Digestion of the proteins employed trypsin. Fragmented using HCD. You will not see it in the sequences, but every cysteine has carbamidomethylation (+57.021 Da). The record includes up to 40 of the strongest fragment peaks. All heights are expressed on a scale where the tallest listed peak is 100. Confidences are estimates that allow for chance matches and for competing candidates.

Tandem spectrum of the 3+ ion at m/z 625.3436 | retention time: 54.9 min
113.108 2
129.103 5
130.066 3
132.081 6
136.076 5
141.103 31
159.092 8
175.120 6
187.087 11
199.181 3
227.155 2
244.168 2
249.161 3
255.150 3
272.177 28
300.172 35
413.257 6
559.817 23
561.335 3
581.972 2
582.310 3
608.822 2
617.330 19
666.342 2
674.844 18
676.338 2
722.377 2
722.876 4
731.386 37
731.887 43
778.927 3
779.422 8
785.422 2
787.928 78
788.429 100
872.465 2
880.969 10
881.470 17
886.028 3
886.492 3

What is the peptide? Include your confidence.
LWLLDDSKTWWRVR (99%)

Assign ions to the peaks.
y1 175.120 | y8++ 559.817 | y9++ 617.330 | y10++ 674.844 | y11++ 731.386 | y12++ 787.928 | y13++ 880.969 | b2 300.172 | b3 413.257 | b11++ 722.876 | y5-NH3 785.422 | y9-NH3++ 608.822 | y11-H2O++ 722.377 | y12-H2O++ 778.927 | y12-NH3++ 779.422 | a2 272.177 | imm(W) 159.092 | y11++ 13C 731.887 | y12++ 13C 788.429 | y13++ 13C 881.470

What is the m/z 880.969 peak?
m/z 880.969 is identified as y13++, representing the last 13 residues (WLLDDSKTWWRVR), charge 2+.

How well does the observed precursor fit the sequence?
Calculation gives m/z 625.3406, hence an error of +4.8 ppm.

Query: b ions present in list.
b2, b3 and b11.

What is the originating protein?
Cytoplasmic protein NCK2 (NCK2, O43639), residues 29 to 42.